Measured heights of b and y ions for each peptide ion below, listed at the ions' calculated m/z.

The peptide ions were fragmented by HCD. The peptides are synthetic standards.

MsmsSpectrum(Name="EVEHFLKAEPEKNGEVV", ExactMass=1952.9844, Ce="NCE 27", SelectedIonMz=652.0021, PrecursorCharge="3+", Mz=np.array([871.452,436.230,542.277,869.426,118.086,217.155,918.960,755.372,863.444,655.325,1083.547,798.923,229.118,730.393,642.288,495.220,804.904,477.756,883.467,656.859,954.504,1071.532,1000.495,719.372,645.357,600.317,774.399,776.394,358.161,590.803,517.262,378.190,442.237]), intensity=np.array([1000,722,641,637,467,436,413,380,300,294,227,210,185,168,161,135,131,130,94,88,78,71,70,70,67,65,60,56,42,37,30,27,15]), annotation=["y8","y8^2+","b9^2+","b15^2+","y1","y2","b16^2+","b6","y15^2+","b11^2+","b9","y14^2+","b2","y13^2+","b5","b4","b14^2+","b8^2+","b7","y12^2+","b8","y10","y9","b12^2+","y6","y11^2+","y7","b13^2+","b3","b10^2+","y5","b6^2+","b7^2+"])

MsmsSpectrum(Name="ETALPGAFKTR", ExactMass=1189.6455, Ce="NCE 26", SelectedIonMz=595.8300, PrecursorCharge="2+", Mz=np.array([776.441,302.135,388.724,415.219,175.119,445.266,551.330,679.389,960.562,531.309,480.785,231.098,889.525]), intensity=np.array([1000,302,271,141,105,104,67,65,53,49,41,39,36]), annotation=["y7","b3","y7^2+","b4","y1","y8^2+","y4","y6","y9","y10^2+","y9^2+","b2","y8"])

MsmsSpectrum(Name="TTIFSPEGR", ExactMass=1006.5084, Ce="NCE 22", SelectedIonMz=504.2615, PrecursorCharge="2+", Mz=np.array([692.336,545.268,805.420,203.103,458.236,403.214,316.187,463.255,453.738,550.287,232.140,906.468,346.672,273.138,361.183,776.383,647.340,229.622]), intensity=np.array([1000,554,525,377,274,252,152,76,37,36,25,14,9,6,5,4,2,2]), annotation=["y6","y5","y7","b2","y4","y7^2+","b3","b4","y8^2+","b5","y2","y8","y6^2+","y5^2+","y3","b7","b6","y4^2+"])

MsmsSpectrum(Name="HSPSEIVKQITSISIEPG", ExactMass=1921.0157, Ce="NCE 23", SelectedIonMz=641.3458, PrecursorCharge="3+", Mz=np.array([173.092,875.473,754.409,750.378,710.893,225.098,810.951,302.135,651.310,654.351]), intensity=np.array([1000,718,158,124,100,91,90,40,39,30]), annotation=["y2","b16^2+","b14^2+","b7","b13^2+","b2","b15^2+","y3","b6","b12^2+"])

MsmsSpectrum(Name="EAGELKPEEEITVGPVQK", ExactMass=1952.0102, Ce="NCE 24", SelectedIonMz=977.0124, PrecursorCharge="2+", Mz=np.array([1325.695,528.314,500.235,628.330,387.151,727.398,1425.711,783.940,471.293,728.430,627.382,912.491,1453.790,275.171,1225.595,876.973,1482.732,841.514,970.557,1099.599,663.351,983.468,1678.853,258.108,854.425,1112.511,147.113,1566.874,903.960,1228.642,848.462,663.825,839.930,725.383,741.870,1806.912,374.240,201.087]), intensity=np.array([1000,547,375,241,200,179,169,164,142,133,111,106,104,89,80,76,60,52,45,38,38,37,36,33,31,30,23,21,20,15,13,12,11,10,10,10,9,8]), annotation=["y12","y5","b5","b6","b4","y13^2+","b13","y14^2+","y4","y7","y6","y17^2+","y13","y2","b11","y16^2+","b14","y8","y9","y10","y12^2+","b9","b16","b3","b8","b10","y1","y14","b17^2+","y11","y15^2+","b12^2+","b16^2+","b7","b14^2+","b17","y3","b2"])

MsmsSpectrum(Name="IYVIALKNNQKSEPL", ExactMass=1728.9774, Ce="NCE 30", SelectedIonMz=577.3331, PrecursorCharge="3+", Mz=np.array([229.155,277.155,727.422,677.888,621.346,808.954,376.223,132.102,585.828,929.469,1057.564,529.285,1241.685,573.324,815.426,1170.648,358.197,489.307]), intensity=np.array([1000,723,715,466,385,238,181,155,107,101,92,77,50,50,34,32,20,14]), annotation=["y2","b2","y13^2+","y12^2+","y11^2+","y14^2+","b3","y1","y10^2+","y8","y9","y9^2+","y11","y5","y7","y10","y3","b4"])

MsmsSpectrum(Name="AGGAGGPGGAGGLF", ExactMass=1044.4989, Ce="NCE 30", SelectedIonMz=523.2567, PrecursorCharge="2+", Mz=np.array([166.086,767.343,279.170,880.427,186.087,675.346,653.300,582.263,732.367,257.124,314.146,710.322]), intensity=np.array([1000,290,232,181,67,64,49,45,35,33,32,31]), annotation=["y1","b12","y2","b13","b3","y8","b10","b9","y9","b4","b5","b11"])